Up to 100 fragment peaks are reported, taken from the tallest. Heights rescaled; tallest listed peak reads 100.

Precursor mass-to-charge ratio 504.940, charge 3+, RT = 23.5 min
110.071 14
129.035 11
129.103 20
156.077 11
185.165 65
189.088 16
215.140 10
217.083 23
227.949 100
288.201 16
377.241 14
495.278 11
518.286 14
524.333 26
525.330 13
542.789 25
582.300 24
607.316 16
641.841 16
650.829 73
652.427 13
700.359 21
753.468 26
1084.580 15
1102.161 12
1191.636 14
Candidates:
1. LVSETN[Deamidated]DTKVLRH	0.95
Modifications: deamidation on N6 | Calculated mass: 1511.7944 Da | Intensity explained: 58% | Cleavages seen: 8 of 12 | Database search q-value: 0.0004 | Observed mass: 1511.798 Da
Annotation:
* 110.07 = imm. H
* 156.08 = y1
* 185.17 = a2
* 189.09 = int(SE-CO)
* 217.08 = int(SE)
* 377.24 = y6^2
* 524.33 = y4
* 542.79 = y9^2
* 607.32 = y10^2
* 650.83 = y11^2
* 652.43 = y5
* 700.36 = y12^2
* 753.47 = y6
* 1084.58 = y9

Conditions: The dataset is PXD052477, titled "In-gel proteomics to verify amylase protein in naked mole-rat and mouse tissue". Species listed for the study: Mus musculus and Heterocephalus glaber. The study asks how naked mole-rat hearts handle glycogen under anoxia and whether amylase protein is present in naked mole-rat and mouse organs. Heart, liver and brain homogenates from both species were separated by SDS-PAGE, and bands in the expected amylase size ranges were excised and analysed by proteomics to verify amylase. Sample details: extract: in-gel tryptic digest. Digested with trypsin. MS2 spectra: HCD, acquired on Orbitrap Exploris 480.